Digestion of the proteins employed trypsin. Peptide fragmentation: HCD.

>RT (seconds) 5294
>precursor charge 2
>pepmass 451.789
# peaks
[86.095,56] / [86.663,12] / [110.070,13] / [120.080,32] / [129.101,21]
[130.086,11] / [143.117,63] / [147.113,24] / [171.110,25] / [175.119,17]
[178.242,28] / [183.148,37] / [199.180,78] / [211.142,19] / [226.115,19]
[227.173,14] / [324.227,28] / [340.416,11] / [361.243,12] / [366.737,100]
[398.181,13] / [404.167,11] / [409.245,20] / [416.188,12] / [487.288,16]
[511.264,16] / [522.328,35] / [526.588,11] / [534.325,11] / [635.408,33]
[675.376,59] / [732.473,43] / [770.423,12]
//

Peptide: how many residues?
8 residues.

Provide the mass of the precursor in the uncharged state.
A neutral mass of 901.563 Da follows from (m/z − 1.00728) × 2.

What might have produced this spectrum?
GIPLIYVK
Assignment confidence: almost certain

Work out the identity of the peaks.
147.11 [y1], 409.25 [y3], 522.33 [y4], 635.41 [y5], 732.47 [y6], 366.74 [y6++], 171.11 [b2], 129.10 [y1-H2O], 130.09 [y1-NH3], 143.12 [a2], 183.15 [internal IP-CO], 199.18 [internal LI-CO], 211.14 [internal IP], 227.17 [internal LI], 324.23 [internal IPL], 487.29 [internal PLIY], 86.10 [imm L/I]

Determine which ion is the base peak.
Identity of m/z 366.737: y6++ - the last 6 residues (PLIYVK), charge 2+.

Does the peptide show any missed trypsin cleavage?
It has none.